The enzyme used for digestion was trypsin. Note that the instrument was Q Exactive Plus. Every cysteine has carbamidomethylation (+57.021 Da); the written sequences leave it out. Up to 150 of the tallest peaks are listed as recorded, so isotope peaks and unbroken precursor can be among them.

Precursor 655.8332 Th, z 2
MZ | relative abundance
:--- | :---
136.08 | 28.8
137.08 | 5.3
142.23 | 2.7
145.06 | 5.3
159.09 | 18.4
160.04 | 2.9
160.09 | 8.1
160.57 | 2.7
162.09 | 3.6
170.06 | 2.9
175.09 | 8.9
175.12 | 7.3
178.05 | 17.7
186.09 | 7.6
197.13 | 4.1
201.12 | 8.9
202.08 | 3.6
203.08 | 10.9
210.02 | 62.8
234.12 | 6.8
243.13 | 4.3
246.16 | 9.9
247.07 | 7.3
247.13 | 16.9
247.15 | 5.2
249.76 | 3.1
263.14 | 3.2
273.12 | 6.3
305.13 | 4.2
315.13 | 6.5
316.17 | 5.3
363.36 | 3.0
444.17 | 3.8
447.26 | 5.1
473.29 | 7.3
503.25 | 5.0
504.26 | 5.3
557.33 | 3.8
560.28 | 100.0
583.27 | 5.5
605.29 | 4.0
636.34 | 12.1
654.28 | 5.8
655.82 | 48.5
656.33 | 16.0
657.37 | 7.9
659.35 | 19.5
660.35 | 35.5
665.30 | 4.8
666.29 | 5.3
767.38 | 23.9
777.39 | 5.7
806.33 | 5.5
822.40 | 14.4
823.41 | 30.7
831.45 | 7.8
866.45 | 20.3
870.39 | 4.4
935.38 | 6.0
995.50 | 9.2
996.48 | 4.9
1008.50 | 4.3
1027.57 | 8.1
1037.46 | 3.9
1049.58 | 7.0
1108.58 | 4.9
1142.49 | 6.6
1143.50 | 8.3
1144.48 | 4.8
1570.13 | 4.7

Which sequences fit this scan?
AMLEVMYGAGLR 99%

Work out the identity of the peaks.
[(136.08, "immonium Y"), (137.08, "immonium Y M+1"), (175.09, "a2"), (175.12, "y1"), (186.09, "int(GAG)"), (203.08, "b2"), (316.17, "b3"), (473.29, "y5"), (636.34, "y6"), (767.38, "y7"), (866.45, "y8"), (995.50, "y9"), (1108.58, "y10")]

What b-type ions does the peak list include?
b2 and b3.

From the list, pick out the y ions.
y1, y5, y6, y7, y8, y9 and y10.

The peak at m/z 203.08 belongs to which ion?
Peak at m/z 203.08, assigned b2: the first 2 residues (AM), charge 1+.